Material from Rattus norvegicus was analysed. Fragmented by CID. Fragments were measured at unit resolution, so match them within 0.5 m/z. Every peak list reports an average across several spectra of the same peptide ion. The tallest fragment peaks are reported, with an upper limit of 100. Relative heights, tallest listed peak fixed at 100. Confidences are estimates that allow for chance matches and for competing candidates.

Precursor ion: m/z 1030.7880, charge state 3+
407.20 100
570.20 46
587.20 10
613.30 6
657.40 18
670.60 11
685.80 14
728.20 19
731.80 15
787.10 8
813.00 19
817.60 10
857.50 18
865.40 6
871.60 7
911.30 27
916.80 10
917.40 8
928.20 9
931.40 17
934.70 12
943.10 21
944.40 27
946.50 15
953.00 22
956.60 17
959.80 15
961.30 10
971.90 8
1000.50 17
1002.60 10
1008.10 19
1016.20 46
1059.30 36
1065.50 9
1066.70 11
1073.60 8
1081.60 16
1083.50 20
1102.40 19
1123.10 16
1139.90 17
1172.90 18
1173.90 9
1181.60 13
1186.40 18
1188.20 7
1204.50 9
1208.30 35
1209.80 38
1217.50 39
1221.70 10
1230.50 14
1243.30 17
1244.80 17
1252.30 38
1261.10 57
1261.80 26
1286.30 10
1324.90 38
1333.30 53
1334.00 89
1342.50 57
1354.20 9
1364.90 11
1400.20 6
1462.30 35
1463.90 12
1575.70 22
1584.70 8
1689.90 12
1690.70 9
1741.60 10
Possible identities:
1) GCGGGFMTEAFQYIIDNGGIDSEASYPYK | 0.99
Formula: C137H196N32O46S2; Monoisotopic mass: 3089.3423 Da; Matched intensity: 44%; Bond coverage: 13 of 28; Stretches of unproven order: G1-A10, F11-Q12, D16-G18, S22-E23, P27-K29
Annotation:
* 407.20 = y3
* 570.20 = y4
* 657.40 = y5
* 728.20 = y6
* 731.80 = b14^2+
* 871.60 = y16^2+
* 911.30 = b10
* 931.40 = b18^2+
* 944.40 = y8
* 953.00 = y17^2+
* 959.80 = b19^2+
* 1016.20 = b20^2+
* 1059.30 = y9
* 1081.60 = y19-H2O^2+
* 1172.90 = b23-H2O^2+
* 1186.40 = b12
* 1217.50 = b24^2+
* 1252.30 = b25-H2O^2+
* 1261.10 = b25^2+
* 1342.50 = b26^2+
* 1575.70 = b15